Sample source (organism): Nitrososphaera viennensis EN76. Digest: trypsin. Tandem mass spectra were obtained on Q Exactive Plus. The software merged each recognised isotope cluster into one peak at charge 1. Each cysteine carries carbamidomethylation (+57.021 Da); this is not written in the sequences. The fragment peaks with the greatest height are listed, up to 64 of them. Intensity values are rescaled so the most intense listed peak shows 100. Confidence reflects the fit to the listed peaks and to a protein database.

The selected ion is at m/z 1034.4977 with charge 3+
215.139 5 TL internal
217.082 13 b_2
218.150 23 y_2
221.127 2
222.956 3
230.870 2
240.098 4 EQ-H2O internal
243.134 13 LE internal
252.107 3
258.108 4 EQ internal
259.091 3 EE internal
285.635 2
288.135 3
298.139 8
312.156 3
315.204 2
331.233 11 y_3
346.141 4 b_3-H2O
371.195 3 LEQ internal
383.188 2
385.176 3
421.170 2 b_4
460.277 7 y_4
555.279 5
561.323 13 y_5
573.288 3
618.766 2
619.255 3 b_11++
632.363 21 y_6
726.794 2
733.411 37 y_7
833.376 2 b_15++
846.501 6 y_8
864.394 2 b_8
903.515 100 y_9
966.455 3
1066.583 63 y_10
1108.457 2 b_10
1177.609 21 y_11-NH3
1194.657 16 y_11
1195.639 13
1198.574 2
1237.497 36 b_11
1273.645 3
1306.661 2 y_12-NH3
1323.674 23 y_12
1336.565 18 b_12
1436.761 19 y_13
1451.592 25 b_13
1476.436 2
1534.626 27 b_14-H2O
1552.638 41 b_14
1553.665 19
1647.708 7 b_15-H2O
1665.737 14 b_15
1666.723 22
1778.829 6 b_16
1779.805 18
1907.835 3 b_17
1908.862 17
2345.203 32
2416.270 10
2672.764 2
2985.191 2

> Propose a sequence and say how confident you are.
DTFGESARDEEVDTLLEQYGLTATEIAK
P(correct): 99%

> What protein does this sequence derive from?
Transketolase, C-terminal subunit (tktB, A0A060HS98), residues 288 to 315.

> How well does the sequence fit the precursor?
-0.4 ppm, based on a calculated m/z of 1034.4981.

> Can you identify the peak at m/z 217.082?
The signal at m/z 217.082 is annotated b_2: the first 2 residues (DT), charge 1+.

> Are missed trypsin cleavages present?
Yes, 1: after R8.